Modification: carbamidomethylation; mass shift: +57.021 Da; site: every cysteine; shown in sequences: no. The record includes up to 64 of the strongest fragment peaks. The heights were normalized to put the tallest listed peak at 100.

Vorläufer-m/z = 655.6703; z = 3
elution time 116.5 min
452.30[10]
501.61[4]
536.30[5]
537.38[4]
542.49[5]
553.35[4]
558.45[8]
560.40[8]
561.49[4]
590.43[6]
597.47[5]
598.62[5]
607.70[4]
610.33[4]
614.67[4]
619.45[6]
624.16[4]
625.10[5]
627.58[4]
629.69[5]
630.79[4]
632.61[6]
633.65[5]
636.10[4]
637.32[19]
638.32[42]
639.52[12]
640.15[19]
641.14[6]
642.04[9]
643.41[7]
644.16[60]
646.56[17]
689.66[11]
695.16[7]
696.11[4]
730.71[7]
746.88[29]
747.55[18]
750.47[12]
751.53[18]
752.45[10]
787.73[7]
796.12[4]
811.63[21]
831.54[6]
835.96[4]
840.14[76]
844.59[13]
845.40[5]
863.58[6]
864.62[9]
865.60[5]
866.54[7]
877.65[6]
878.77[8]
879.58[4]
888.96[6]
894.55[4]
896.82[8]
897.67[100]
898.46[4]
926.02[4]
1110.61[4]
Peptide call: GNDGEDVYLK[+8.0142]DIWPSIK[+8.0142], probability 99%
Molecular formula: C76[13C]12H133N17[15N]4O29
Monoisotopic mass: 1963.9862 Da
Explained intensity: 49%
Bonds covered: 11 of 16
Protein's organism: Staphylococcus aureus
Measured neutral mass: 1963.989 Da
Assignments: 897.67 (y15 2+), 840.14 (y14 2+), 638.32 (y5), 746.88 (y12 2+), 811.63 (y13 2+), 640.15 (y10 2+), 751.53 (y6), 639.52 (y5 isotope), 689.66 (y11 2+), 452.30 (y4), 752.45 (y6 isotope), 558.45 (y9 2+), 866.54 (y7)

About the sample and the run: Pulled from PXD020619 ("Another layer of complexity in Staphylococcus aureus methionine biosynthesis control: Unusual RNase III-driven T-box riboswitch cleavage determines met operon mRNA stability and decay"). Source species: Staphylococcus aureus subsp. aureus str. Newman. Proteolysis was carried out with trypsin. Fragmented by CID. MS2 resolution: low (0.5 m/z tolerance).